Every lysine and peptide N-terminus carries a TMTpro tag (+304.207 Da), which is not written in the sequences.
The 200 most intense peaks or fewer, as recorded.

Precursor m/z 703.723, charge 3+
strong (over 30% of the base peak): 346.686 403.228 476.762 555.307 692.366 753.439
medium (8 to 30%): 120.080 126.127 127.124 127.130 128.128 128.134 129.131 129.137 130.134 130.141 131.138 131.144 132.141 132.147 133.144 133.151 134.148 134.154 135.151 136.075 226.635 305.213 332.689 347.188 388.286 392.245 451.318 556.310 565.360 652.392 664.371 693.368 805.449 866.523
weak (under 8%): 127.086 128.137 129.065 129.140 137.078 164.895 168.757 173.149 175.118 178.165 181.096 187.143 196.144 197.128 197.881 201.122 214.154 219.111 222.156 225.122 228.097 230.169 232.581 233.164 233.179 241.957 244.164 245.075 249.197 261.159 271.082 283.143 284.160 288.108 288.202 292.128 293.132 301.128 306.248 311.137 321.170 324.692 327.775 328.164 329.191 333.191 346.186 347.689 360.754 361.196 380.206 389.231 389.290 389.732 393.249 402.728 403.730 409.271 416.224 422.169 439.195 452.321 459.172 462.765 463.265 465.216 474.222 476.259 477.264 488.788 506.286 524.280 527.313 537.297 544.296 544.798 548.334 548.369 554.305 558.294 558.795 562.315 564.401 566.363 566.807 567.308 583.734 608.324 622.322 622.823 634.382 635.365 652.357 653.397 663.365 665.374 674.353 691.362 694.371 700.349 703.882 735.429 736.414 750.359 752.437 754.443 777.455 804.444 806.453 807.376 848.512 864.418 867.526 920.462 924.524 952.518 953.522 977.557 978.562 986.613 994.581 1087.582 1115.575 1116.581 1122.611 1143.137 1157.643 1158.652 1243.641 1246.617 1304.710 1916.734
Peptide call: SYHIFYQITSNK
Confidence: very high, 99%
Modifications: only the fixed ones; Molecular formula: C86[13C]14H151N19[15N]4O26; Calculated mass: 2108.1552 Da; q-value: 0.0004; Order taken from the database: none
Assignments: 451.318 y1, 565.360 y2, 652.392 y3, 753.439 y4, 866.523 y5, 994.581 y6, 1157.643 y7, 1304.710 y8, 392.245 b1, 555.307 b2, 692.366 b3, 346.686 b3++, 805.449 b4, 403.228 b4++, 952.518 b5, 476.762 b5++, 1115.575 b6, 558.294 b6++, 1243.641 b7, 622.322 b7++, 548.334 y2-NH3, 634.382 y3-H2O, 635.365 y3-NH3, 735.429 y4-H2O, 736.414 y4-NH3, 848.512 y5-H2O, 977.557 y6-NH3, 488.788 y6-H2O++, 537.297 b2-H2O, 674.353 b3-H2O, 527.313 a2, 664.371 a3, 777.455 a4, 924.524 a5, 1087.582 a6, 233.164 int IF-CO, 261.159 int IF, 283.143 int FY-CO, 292.128 int YQ, 301.128 int YH, 311.137 int FY, 439.195 int FYQ, 120.080 F immonium, 136.075 Y immonium, 305.213 tag ion, 126.127 reporter ion, 127.124 reporter ion, 127.130 reporter ion, 128.128 reporter ion, 128.134 reporter ion, 128.137 reporter ion, 129.131 reporter ion, 129.137 reporter ion, 129.140 reporter ion, 130.134 reporter ion, 130.141 reporter ion, 131.138 reporter ion, 131.144 reporter ion, 132.141 reporter ion, 132.147 reporter ion, 133.144 reporter ion, 133.151 reporter ion, 134.148 reporter ion, 134.154 reporter ion, 135.151 reporter ion, 137.078 Y immonium isotope, 293.132 int YQ isotope, 347.188 b3++ isotope, 347.689 b3++ 2nd isotope, 393.249 b1 isotope, 403.730 b4++ isotope, 452.321 y1 isotope, 477.264 b5++ isotope, 556.310 b2 isotope, 558.795 b6++ isotope, 566.363 y2 isotope, 622.823 b7++ isotope, 653.397 y3 isotope, 665.374 a3 isotope, 693.368 b3 isotope, 694.371 b3 2nd isotope, 754.443 y4 isotope, 806.453 b4 isotope, 867.526 y5 isotope, 953.522 b5 isotope, 978.562 y6-NH3 isotope, 1116.581 b6 isotope, 1158.652 y7 isotope

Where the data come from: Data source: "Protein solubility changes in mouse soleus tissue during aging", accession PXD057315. The sample was prepared from Mus musculus. Sample details: run type: fraction series; material: soleus muscle; fraction: 54. The digesting enzyme was trypsin. The fragmentation method was HCD, and the measurements were made on Orbitrap Exploris 480.